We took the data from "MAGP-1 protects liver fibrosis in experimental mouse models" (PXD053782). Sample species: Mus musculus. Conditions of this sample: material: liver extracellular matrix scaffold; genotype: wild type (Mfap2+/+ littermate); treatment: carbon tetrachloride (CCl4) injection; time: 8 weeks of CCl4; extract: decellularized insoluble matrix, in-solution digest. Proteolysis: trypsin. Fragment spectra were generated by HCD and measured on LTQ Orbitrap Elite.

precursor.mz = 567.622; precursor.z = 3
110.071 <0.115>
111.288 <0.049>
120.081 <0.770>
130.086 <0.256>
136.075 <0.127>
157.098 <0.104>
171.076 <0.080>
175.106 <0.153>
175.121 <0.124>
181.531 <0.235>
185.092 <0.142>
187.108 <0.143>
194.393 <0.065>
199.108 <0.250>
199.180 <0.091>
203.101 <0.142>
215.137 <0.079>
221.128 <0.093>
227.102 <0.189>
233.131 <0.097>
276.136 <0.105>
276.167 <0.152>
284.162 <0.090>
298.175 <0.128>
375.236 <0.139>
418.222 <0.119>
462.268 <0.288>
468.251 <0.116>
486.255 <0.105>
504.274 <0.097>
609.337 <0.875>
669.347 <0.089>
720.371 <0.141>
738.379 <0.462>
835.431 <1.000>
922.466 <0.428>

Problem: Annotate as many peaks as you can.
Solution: y1 at 175.121 | y2 at 276.167 | y3 at 375.236 | y4 at 462.268 | y5 at 609.337 | y6 at 738.379 | y7 at 835.431 | y7²⁺ at 418.222 | y8 at 922.466 | b2 at 203.101 | y6-H2O at 720.371 | b2-H2O at 185.092 | b3-H2O at 298.175 | b5-H2O at 486.255 | a2 at 175.106 | int. SV at 187.108 | int. PE-CO at 199.108 | int. PE at 227.102 | int. FQ at 276.136 | immonium F at 120.081

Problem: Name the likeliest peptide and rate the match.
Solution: TTLSTFQSPEFSVTR, near certain

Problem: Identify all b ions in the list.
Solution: b2.